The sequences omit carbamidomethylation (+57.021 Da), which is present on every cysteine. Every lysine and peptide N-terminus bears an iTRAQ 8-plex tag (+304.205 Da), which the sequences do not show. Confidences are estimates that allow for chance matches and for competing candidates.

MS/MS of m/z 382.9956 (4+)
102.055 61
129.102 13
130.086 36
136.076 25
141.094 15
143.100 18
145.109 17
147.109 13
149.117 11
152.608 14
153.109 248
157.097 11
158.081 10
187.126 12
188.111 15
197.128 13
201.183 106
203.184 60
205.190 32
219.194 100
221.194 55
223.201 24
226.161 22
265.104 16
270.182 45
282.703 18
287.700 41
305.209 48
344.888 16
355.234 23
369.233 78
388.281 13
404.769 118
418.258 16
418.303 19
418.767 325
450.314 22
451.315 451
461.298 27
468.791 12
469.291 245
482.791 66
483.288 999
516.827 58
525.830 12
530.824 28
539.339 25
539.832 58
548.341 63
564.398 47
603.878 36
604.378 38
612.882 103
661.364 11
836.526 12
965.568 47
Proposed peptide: LRYVEIK
Confidence in the match: leaning
Lower-ranked matches: LRYVELK (doubtful)
Observed mass: 1527.953 Da
Ions assigned under the best match: 102.055: imm E, 136.076: imm Y, 226.161: y1++, 282.703: y2++, 287.700: b2++, 305.209: tag ion, 369.233: b3++, 418.767: b4++, 451.315: y1+, 469.291: y5-H2O++, 483.288: b5++, 530.824: b6-H2O++, 539.832: b6++, 564.398: y2+, 836.526: b4+, 965.568: b5+

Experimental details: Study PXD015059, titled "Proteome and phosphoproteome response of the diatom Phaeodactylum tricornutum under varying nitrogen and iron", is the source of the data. The sample originates from Phaeodactylum tricornutum. Recorded for this sample: material: cells. The digesting enzyme was trypsin. Instrument | LTQ Orbitrap Velos.